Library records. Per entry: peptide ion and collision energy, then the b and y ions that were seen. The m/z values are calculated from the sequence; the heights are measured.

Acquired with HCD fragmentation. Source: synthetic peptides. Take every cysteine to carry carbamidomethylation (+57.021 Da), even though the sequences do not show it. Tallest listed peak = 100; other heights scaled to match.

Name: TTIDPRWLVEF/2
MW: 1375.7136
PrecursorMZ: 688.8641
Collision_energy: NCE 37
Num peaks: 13
166.086 32 y1
203.103 23 b2
295.129 2 y2
431.214 2 b4
684.367 5 b6
849.462 2 y6
870.447 7 b7
946.515 100 y7
983.531 13 b8
1061.542 2 y8
1082.599 7 b9
1174.625 2 y9
1211.642 2 b10

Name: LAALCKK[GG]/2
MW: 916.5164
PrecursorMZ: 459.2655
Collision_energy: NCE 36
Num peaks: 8
185.128 100 b2
256.166 21 b3
261.156 25 y1
389.251 72 y2
549.281 85 y3
662.365 39 y4
733.403 41 y5
804.440 40 y6

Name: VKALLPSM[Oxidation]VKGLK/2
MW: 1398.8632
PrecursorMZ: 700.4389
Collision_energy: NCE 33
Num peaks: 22
147.113 9 y1
228.171 29 b2
260.197 2 y2
299.208 17 b3
317.218 9 y3
412.292 12 b4
438.255 10 y8^2
445.313 10 y4
494.797 3 y9^2
525.376 24 b5
544.382 3 y5
586.857 5 y11^2
650.905 12 y12^2
691.417 4 y6
778.449 4 y7
856.496 1 b8
875.502 100 y8
955.565 2 b9
988.586 27 y9
1083.659 1 b10
1101.670 13 y10
1172.707 30 y11

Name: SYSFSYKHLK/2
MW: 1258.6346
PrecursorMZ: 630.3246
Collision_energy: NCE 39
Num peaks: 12
147.113 56 y1
251.103 93 b2
260.197 39 y2
338.135 30 b3
388.227 8 y6^2
397.256 100 y3
505.277 10 y8^2
525.351 25 y4
688.414 18 y5
775.446 55 y6
922.515 21 y7
1009.547 42 y8